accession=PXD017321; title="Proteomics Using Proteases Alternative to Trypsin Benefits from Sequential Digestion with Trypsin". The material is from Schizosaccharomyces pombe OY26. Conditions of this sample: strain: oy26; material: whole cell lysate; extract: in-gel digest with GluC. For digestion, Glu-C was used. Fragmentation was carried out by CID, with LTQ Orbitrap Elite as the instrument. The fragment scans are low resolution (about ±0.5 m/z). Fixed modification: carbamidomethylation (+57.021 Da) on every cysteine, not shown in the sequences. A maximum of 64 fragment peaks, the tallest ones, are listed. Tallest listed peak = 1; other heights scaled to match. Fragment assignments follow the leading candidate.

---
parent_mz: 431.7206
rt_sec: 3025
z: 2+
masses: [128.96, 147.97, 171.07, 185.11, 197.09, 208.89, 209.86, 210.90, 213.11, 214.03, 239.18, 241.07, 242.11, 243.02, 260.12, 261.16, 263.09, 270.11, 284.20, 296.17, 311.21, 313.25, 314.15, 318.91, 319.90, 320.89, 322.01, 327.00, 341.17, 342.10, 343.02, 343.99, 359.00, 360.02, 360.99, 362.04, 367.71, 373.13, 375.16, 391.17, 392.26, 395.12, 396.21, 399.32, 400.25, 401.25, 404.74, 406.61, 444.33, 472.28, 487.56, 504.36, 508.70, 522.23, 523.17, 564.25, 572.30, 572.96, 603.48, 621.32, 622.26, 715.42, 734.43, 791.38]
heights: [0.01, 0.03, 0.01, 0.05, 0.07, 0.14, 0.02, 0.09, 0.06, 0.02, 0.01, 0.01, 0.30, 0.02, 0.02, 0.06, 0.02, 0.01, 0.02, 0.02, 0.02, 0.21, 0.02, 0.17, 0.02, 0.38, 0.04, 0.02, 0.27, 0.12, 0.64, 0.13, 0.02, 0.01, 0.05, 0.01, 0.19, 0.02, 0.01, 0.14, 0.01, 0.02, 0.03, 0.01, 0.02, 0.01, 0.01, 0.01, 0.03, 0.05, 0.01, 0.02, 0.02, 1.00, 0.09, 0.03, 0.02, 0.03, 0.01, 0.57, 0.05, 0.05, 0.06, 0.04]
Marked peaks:
| m/z | ion |
|---|---|
| 147.97 | y1 +E |
| 263.09 | y2 +D |
| 391.17 | y3 +K |
| 522.23 | y4 +M |
| 621.32 | y5 +V |
| 734.43 | y6 +L |
| 367.71 | y6^2 |
| 791.38 | y7 +G |
| 396.21 | y7^2 |
| 242.11 | b3 +AGL |
| 341.17 | b4 +V |
| 472.28 | b5 +M |
| 715.42 | b7 +KD |
| 504.36 | y4-H2O |
| 313.25 | a4 |
| 444.33 | a5 |
| 392.26 | y3 M+1 |
| 523.17 | y4 M+1 |
| 622.26 | y5 M+1 |
Best candidate: AGLVMKDE
Confidence: secure, 99%
Not ruled out: -
Chemical formula: C36H63N9O13S
Bonds covered: 7 of 7
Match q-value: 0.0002
Protein match: Calnexin homolog (cal1, P36581)
Protein's organism: Schizosaccharomyces pombe
Neutral mass: 861.427 Da